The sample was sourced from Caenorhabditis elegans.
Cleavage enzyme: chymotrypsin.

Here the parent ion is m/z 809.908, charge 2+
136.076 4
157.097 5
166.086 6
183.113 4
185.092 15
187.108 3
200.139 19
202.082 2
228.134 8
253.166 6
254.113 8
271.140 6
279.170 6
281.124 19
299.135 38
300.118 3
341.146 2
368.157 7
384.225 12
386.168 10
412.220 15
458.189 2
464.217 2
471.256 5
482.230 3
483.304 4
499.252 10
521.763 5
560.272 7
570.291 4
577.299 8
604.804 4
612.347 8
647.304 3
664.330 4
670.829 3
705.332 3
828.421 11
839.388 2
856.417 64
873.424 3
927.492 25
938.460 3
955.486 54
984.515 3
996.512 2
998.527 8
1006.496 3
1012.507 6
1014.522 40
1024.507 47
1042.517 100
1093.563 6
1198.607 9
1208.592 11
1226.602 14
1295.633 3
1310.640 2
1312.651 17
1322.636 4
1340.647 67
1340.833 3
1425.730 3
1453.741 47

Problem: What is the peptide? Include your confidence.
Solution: IRVNEDEVSPSNIF, probability 99%

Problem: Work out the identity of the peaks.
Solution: 157.097 -> internal-SP-CO, 166.086 -> y_1, 185.092 -> internal-SP, 187.108 -> internal-VS, 200.139 -> internal-NI-CO, 202.082 -> internal-SN, 228.134 -> internal-NI, 253.166 -> b_2-NH3, 279.170 -> y_2, 281.124 -> internal-PSN-H2O, 299.135 -> internal-PSN, 386.168 -> internal-SPSN, 412.220 -> internal-PSNI, 458.189 -> internal-VNED, 483.304 -> b_4, 521.763 -> b_9++, 560.272 -> y_5-NH3, 570.291 -> b_10++, 577.299 -> y_5, 604.804 -> b_11-H2O++, 612.347 -> b_5, 647.304 -> y_6-NH3, 664.330 -> y_6, 670.829 -> b_12++, 828.421 -> a_7, 839.388 -> b_7-NH3, 856.417 -> b_7, 927.492 -> a_8, 938.460 -> b_8-NH3, 955.486 -> b_8, 1014.522 -> a_9, 1024.507 -> b_9-H2O, 1042.517 -> b_9, 1198.607 -> a_11, 1208.592 -> b_11-H2O, 1226.602 -> b_11, 1312.651 -> a_12, 1322.636 -> b_12-H2O, 1340.647 -> b_12, 1425.730 -> a_13, 1453.741 -> b_13

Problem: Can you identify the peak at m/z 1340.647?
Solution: Identity of m/z 1340.647: b_12 - the first 12 residues (IRVNEDEVSPSN), charge 1+.